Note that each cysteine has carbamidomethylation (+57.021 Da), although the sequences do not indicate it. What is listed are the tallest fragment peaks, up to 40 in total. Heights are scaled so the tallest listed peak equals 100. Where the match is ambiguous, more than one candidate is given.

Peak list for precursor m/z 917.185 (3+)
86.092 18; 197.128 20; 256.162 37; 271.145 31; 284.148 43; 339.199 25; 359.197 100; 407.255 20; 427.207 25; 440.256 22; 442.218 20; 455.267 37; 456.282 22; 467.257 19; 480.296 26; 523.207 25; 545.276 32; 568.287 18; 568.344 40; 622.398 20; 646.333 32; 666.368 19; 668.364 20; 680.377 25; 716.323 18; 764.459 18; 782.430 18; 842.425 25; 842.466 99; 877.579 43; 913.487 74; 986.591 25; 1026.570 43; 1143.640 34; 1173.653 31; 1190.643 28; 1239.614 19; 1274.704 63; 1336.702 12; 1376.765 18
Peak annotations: 359.197 = y3 +PDK; 545.276 = y4 +W; 646.333 = y5 +T; 842.425 = y7 +PV; 913.487 = y8 +A; 1026.570 = y9 +L; 1173.653 = y10 +F; 1274.704 = y11 +T; 256.162 = b3 +ALA; 455.267 = b5 +AQ; 568.344 = b6 +L; 764.459 = b8 +PV; 1376.765 = b13; 1143.640 = b11-NH3
Peptide call: ALAAQLPVLPWSEVTFLAPVTWPDK, probability 0.90
Theoretical neutral mass: 2748.4891 Da
Intensity explained: 46%
Bonds covered: 13 of 24
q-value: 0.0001
Protein: Oxaloacetate tautomerase FAHD2B, mitochondrial (FAHD2B, Q6P2I3)
Species: Homo sapiens

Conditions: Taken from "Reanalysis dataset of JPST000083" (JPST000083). Source species: Homo sapiens. The proteins underwent trypsin digestion. The mass spectrometer used for acquisition was TripleTOF 5600.